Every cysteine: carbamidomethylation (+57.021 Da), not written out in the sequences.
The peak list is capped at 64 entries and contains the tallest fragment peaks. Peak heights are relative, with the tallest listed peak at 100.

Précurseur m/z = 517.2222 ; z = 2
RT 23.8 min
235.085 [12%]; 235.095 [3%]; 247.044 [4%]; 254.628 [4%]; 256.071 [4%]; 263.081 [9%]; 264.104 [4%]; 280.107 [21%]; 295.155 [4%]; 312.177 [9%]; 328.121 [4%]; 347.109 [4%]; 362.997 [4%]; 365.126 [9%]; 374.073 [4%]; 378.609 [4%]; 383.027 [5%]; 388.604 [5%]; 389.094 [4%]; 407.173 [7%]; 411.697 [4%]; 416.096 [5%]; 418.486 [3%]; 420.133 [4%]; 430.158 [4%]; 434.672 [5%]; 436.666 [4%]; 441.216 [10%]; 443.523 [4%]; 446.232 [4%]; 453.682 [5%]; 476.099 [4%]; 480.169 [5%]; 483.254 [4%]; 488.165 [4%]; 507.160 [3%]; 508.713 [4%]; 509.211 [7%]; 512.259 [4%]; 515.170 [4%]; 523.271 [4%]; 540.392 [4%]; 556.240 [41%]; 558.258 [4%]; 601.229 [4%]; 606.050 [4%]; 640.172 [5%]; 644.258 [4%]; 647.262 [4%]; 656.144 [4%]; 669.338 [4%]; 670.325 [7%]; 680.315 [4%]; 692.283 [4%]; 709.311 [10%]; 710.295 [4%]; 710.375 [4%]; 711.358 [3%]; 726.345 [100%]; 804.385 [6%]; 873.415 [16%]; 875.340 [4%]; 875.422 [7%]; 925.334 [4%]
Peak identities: 312.177 y2 +HR | 441.216 y3 +E | 556.240 y4 +D | 669.338 y5 +L | 726.345 y6 +G | 873.415 y7 +F | 365.126 b3 +CFG | 295.155 y2-NH3 | 709.311 y6-NH3 | 347.109 b3-H2O | 280.107 a2 | 508.713 p-NH3++
Assignment: CFGLDEHR
Chance of being right: 99%
Modified residues: only the fixed ones | Formula: C43H64N14O14S | Theoretical neutral mass: 1032.4447 Da | Mass error: -14.4 ppm | Backbone bonds with an ion: 6 of 7 | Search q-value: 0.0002 | Residues whose order the peaks leave open: H7-R8

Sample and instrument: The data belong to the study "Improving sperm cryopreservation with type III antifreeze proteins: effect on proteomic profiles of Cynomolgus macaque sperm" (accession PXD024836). Conditions of this sample: organism: Macaca fascicularis; material: sperm. Proteins were cut into peptides with trypsin. Tandem mass spectra were obtained on timsTOF Pro.